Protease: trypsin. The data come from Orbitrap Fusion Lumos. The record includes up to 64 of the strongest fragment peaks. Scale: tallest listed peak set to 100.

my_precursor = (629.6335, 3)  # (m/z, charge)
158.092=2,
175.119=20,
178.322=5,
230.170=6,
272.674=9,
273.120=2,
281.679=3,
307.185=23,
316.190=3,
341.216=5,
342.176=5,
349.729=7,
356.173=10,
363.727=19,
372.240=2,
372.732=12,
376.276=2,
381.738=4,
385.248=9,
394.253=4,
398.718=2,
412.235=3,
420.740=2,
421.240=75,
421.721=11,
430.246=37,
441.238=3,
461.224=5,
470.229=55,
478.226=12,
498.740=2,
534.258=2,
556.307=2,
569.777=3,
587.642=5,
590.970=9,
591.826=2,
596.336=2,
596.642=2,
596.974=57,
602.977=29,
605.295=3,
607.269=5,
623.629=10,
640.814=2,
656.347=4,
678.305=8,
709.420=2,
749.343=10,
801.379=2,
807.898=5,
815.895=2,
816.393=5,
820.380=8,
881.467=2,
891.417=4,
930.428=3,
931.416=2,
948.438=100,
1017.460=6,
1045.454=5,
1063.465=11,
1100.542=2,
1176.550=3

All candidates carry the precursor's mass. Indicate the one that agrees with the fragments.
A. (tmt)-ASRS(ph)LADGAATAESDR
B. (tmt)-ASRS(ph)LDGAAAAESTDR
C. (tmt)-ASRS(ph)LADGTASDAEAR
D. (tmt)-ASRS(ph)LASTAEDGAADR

Option B.

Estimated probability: 95%
Other possibilities: (tmt)-AS(ph)RSLDGAAAAESTDR (5%)
Marked peaks for the leading candidate: y1-17 (158.092), y1 (175.119), tag ion (230.170), b3(2+) (272.674), y2-17 (273.120), b4-98(2+) (307.185), b4(2+) (356.173), b5-98(2+) (363.727), b6-98(2+) (421.240), b6-18(2+) (461.224), b6(2+) (470.229), y4 (478.226), b7(2+) (498.740), b8(2+) (534.258), b10-98(2+) (556.307), b9(2+) (569.777), b11-98(2+) (591.826), p-98(3+) (596.974), b10(2+) (605.295), y5 (607.269), p-18(3+) (623.629), b11(2+) (640.814), b12-98(2+) (656.347), y6 (678.305), y7 (749.343), b15-98(2+) (807.898), y8 (820.380), y9 (891.417), y10-18 (930.428), y10-17 (931.416), y10 (948.438), y11-18 (1045.454), y11 (1063.465), y12 (1176.550)